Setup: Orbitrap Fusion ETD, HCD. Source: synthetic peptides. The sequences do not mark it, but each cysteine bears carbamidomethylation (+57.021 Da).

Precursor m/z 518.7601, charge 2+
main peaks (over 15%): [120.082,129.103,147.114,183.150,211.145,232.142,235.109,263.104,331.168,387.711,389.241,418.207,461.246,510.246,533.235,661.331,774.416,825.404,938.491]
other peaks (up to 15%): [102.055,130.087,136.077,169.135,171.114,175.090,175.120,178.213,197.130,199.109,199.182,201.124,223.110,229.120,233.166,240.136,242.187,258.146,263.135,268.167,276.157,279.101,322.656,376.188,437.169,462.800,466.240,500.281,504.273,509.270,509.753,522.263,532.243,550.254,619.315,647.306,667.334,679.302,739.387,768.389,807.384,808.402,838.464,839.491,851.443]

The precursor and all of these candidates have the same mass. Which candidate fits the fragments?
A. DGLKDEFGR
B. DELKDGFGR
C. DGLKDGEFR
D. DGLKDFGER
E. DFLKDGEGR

(E)
b and y ions matched in the spectrum: 4 for A, 3 for B, 3 for C, 3 for D and 12 for E.

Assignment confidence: 99%
Ions assigned: 102.055 -> immonium E | 120.082 -> immonium F | 175.120 -> y1 | 232.142 -> y2 | 235.109 -> a2 | 242.187 -> int. LK | 263.104 -> b2 | 322.656 -> y6-NH3^2+ | 331.168 -> y6^2+ | 376.188 -> b3 | 387.711 -> y7^2+ | 418.207 -> y4 | 461.246 -> y8^2+ | 509.753 -> precursor-H2O^2+ | 510.246 -> precursor-NH3^2+ | 533.235 -> y5 | 619.315 -> b5 | 661.331 -> y6 | 774.416 -> y7